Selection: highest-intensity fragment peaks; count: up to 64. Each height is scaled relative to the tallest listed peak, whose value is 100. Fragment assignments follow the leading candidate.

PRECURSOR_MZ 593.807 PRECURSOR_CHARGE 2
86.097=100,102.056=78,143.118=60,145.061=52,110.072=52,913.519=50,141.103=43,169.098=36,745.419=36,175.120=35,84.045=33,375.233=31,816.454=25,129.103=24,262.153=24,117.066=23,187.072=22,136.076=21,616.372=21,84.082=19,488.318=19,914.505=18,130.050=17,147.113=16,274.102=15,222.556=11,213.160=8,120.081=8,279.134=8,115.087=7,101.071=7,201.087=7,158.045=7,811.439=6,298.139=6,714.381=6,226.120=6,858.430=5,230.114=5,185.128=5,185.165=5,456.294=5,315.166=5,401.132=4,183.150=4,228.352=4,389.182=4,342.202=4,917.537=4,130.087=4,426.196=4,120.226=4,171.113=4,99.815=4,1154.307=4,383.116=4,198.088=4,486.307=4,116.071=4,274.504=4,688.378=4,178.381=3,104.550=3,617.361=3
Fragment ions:
* 175.120 = y(1)
* 262.153 = y(2)
* 375.233 = y(3)
* 488.318 = y(4)
* 616.372 = y(5)
* 745.419 = y(6)
* 816.454 = y(7)
* 913.519 = y(8)
* 145.061 = b(2)
* 274.102 = b(3)
* 117.066 = a(2)
* 141.103 = internal PA-CO
* 169.098 = internal PA
* 187.072 = internal GE
* 201.087 = internal AE
* 298.139 = internal EPA
* 426.196 = internal PAEQ
* 84.045 = imm. E-H2O
* 86.097 = imm. L/I
* 101.071 = imm. Q
* 102.056 = imm. E
Top hit: SGEPAEQILSR - 99%
Modifications: none | Chemical formula: C49H83N15O19 | Calculated mass: 1185.5990 Da | Share of listed intensity explained: 62% | Bonds covered: 9 of 10 | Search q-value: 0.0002 | Protein match: leucine--tRNA ligase (SMACR_08166, A0A8S8ZKG9) | Residues: 1045-1055 | Protein's organism: Sordaria macrospora | Order taken from the database: S1-G2

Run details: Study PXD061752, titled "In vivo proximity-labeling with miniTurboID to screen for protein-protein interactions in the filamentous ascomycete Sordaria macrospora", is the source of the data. Sample from Sordaria macrospora. Recorded for this sample: material: mycelium, biotin affinity-enriched proteins; medium: Biomalt maize medium. The sample was digested using trypsin. Instrument for these spectra: Q Exactive HF. Processing: isotope clusters collapsed and converted to charge 1; other peaks left as measured.